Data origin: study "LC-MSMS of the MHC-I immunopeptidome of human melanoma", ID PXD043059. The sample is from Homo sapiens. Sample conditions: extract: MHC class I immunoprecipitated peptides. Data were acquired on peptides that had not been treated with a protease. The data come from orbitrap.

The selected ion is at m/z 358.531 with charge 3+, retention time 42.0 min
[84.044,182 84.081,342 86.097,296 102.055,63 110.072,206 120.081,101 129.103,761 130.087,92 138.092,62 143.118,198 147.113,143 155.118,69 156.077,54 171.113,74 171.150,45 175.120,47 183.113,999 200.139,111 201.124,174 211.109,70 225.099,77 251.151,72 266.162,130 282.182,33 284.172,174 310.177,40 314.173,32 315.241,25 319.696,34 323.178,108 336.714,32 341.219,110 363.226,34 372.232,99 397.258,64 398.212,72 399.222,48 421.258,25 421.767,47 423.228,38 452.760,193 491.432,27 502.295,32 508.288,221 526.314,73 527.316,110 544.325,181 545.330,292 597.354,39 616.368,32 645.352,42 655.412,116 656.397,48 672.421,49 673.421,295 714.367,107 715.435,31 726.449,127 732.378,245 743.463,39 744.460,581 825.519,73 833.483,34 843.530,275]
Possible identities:
* EVISHSFVR	confident, 99%
Modifications: none; Molecular formula: C48H76N14O14; Theoretical neutral mass: 1072.5665 Da; Backbone bonds with an ion: 6 of 8; Species: Homo sapiens; Measured neutral mass: 1072.571 Da
Peak identities:
y1: 175.120
y3: 421.258
y4: 508.288
y5: 645.352
y5++: 323.178
y6: 732.378
y7++: 423.228
y5-H2O++: 314.173
y6-H2O: 714.367
b2-H2O: 211.109
a1: 102.055
a2: 201.124
immonium E-H2O: 84.044
immonium L/I: 86.097
immonium H: 110.072
immonium F: 120.081